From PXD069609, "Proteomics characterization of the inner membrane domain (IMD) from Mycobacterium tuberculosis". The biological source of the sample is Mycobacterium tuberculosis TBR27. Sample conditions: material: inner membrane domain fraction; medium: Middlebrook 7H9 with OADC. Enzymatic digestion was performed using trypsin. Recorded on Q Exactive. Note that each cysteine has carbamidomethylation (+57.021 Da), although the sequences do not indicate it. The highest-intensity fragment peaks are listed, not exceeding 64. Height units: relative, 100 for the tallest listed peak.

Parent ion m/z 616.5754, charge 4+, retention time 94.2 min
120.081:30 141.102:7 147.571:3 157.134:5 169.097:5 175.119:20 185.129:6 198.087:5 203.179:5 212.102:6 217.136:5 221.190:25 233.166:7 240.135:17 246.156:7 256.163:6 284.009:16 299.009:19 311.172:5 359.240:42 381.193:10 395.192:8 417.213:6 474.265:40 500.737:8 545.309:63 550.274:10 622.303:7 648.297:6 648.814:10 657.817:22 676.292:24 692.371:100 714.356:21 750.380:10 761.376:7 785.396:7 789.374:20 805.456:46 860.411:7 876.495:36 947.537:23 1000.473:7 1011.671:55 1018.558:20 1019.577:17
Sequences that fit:
#1 GSRPM(ox)MIAGTVGSALAAALFADIAR 0.60
#2 GSRPMM(ox)IAGTVGSALAAALFADIAR 0.40
Peak labels (best match):
120.081 imm F
157.134 internal IA-CO
175.119 y1
185.129 internal IA
246.156 y2
256.163 internal ALA
359.240 y3
381.193 b4-NH3
395.192 b7++
474.265 y4
500.737 b10-H2O++
545.309 y5
550.274 b11-H2O++
622.303 b13-H2O++
648.297 a6
657.817 b14-H2O++
676.292 b6
692.371 y6
714.356 b15-H2O++
750.380 b16-NH3++
761.376 a7
785.396 b17-H2O++
789.374 b7
805.456 y7
860.411 b8
876.495 y8
947.537 y9
1000.473 b10-H2O
1018.558 y10
1019.577 y10 iso1